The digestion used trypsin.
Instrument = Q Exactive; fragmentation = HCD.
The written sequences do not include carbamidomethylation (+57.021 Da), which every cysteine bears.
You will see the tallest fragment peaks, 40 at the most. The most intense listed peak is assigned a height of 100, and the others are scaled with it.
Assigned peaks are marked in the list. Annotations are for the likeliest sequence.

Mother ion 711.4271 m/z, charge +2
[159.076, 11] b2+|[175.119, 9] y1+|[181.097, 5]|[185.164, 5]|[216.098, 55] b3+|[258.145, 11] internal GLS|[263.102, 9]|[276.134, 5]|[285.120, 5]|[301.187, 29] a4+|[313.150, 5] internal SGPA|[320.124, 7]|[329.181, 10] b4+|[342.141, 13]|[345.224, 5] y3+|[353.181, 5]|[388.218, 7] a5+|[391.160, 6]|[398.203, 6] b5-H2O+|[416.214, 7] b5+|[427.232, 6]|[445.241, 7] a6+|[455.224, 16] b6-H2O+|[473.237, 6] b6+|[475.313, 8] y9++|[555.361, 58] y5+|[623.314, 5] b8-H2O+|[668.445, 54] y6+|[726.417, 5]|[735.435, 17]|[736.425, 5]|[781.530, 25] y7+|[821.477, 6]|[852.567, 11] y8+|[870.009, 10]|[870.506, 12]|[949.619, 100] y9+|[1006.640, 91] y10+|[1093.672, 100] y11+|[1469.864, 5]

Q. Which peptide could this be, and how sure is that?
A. TGGLSGPAILPIAVR - near certain, 99%